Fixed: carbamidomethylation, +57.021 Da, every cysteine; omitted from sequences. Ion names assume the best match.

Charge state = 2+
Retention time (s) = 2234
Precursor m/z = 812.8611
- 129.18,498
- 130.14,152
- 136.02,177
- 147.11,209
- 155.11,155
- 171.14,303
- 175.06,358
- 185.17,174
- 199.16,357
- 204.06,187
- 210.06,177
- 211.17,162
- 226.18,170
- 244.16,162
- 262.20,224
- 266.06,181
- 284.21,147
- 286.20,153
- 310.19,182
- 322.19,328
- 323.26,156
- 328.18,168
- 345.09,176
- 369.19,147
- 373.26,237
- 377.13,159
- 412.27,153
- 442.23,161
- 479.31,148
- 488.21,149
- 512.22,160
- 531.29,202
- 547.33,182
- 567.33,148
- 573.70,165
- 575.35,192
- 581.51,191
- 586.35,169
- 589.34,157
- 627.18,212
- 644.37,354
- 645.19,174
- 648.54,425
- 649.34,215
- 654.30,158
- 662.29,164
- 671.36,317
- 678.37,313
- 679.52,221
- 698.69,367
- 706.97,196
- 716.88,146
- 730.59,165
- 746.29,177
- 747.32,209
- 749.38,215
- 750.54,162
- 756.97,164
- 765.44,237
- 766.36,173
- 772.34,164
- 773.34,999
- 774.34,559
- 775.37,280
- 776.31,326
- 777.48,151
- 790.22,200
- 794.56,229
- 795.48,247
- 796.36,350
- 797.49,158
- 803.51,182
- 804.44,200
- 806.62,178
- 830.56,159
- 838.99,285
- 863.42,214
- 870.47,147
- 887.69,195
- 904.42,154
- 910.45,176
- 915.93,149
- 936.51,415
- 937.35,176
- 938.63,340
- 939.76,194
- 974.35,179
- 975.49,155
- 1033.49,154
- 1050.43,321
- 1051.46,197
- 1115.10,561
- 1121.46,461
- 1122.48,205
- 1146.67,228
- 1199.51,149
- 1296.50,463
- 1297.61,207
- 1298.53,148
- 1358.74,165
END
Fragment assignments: y1 = 147.11, y2 = 262.20, y3 = 377.13, y5 = 547.33, y7 = 773.34, y8 = 936.51, y9 = 1050.43, y10 = 1121.46, b2 = 171.14, b3 = 286.20, b4 = 373.26, b6 = 575.35, y1-H2O = 129.18, y2-H2O = 244.16, y9-NH3 = 1033.49, b7-H2O = 671.36, a4 = 345.09, Y immonium = 136.02, y7 isotope = 774.34, y8 isotope = 937.35, y9 isotope = 1051.46, y10 isotope = 1122.48
Proposed sequence: LGDSMANYPQ(+0.98)GLDDK
Reliability: 95%
Close rivals: none
Formula: C68H105N17O27S; Monoisotopic mass: 1623.7087 Da; Precursor error: -0.6 ppm; Matched intensity: 28%; Bonds covered: 11 of 14; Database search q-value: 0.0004; Source protein: Neuritin (NRN1, Q9NPD7); Protein positions: 45-59; Taxon: Homo sapiens; Order not shown by the fragments: L1-G2, P9-Q10, G11-L12

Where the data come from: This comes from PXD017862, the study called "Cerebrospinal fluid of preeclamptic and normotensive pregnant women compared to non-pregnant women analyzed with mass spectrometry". This one is from Homo sapiens. Sample conditions: material: cerebrospinal fluid; clinical group: non-pregnant. Enzyme: trypsin. For these measurements the instrument was Orbitrap Fusion Lumos and fragmentation was done by HCD. Expect fragment mass errors of up to 0.5 m/z.